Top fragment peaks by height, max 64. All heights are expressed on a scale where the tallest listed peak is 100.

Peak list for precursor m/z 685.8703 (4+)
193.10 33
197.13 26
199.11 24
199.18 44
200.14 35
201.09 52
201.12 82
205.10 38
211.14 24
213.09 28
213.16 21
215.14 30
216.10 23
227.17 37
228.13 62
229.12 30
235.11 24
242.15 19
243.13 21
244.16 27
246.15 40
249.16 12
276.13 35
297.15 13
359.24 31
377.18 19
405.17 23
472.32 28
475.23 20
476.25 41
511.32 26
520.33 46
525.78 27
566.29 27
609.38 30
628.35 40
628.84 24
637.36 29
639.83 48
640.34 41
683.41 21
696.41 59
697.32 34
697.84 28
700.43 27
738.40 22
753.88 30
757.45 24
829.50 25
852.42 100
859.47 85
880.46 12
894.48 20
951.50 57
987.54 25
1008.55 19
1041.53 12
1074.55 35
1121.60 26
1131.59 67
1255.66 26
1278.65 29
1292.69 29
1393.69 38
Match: [Carbamidomethyl]-LGNLDRPQVAILDFGSQYSHLIAR
Match confidence: 0.50
Lower-ranked matches: LGNLD[Carbamidomethyl]RPQVAILDFGSQYSHLIAR 0.10
Marked peaks (first sequence): 200.14 -> a2, 228.13 -> b2, 246.15 -> y2, 359.24 -> y3, 472.32 -> y4, 476.25 -> b8(2+), 525.78 -> b9(2+), 566.29 -> y10(2+), 609.38 -> y5, 639.83 -> y11(2+), 696.41 -> y6, 753.88 -> y13(2+), 859.47 -> y7, 951.50 -> b8, 987.54 -> y8, 1074.55 -> y9, 1121.60 -> b10, 1131.59 -> y10, 1278.65 -> y11, 1393.69 -> y12

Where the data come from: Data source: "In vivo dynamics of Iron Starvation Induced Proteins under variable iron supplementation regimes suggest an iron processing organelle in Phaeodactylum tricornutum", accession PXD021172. The sample was sourced from Phaeodactylum tricornutum. Conditions of this sample: material: cells. Protease used: trypsin. Tandem mass spectra were obtained on Q Exactive Plus.